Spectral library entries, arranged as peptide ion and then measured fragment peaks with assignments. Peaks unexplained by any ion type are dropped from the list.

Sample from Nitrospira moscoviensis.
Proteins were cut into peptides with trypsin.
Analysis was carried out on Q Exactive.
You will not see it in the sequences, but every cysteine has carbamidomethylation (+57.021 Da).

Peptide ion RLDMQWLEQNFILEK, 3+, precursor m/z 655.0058
147.112: 26.8 = y1
159.091: 100.0 = immonium W
199.179: 7.6 = internal IL-28
215.137: 10.7 = internal LE-28
227.174: 7.1 = internal IL
243.108: 8.6 = internal QN
243.133: 12.6 = internal LE
258.144: 18.2 = y2-18
262.119: 6.0 = internal NF
276.154: 12.0 = y2
354.138: 11.6 = internal EQN-18
372.150: 7.3 = internal EQN
375.201: 19.7 = internal NFI
385.217: 29.5 = b3
389.237: 22.8 = y3
390.175: 5.9 = internal QNF
502.322: 13.2 = y4
516.259: 18.9 = b4
616.324: 19.7 = a5
644.315: 95.9 = b5
649.389: 10.9 = y5
763.438: 9.7 = y6
802.397: 37.4 = a6
830.392: 49.2 = b6
874.469: 9.9 = y7-17
891.491: 6.8 = y7
915.485: 12.4 = a7
943.476: 14.7 = b7
1020.528: 17.4 = y8
1072.527: 9.5 = b8
1133.609: 7.4 = y9
Assignment confidence: almost certain

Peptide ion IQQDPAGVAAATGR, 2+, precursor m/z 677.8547
101.071: 22.8 = immonium Q
175.119: 34.2 = y1
214.154: 20.3 = a2
225.123: 13.9 = b2-17
226.119: 8.5 = internal PAG
242.149: 65.0 = b2
370.206: 9.0 = b3
546.293: 13.8 = y6
702.384: 12.2 = y8
870.475: 100.0 = y10
1113.557: 19.0 = y12
Assignment confidence: almost certain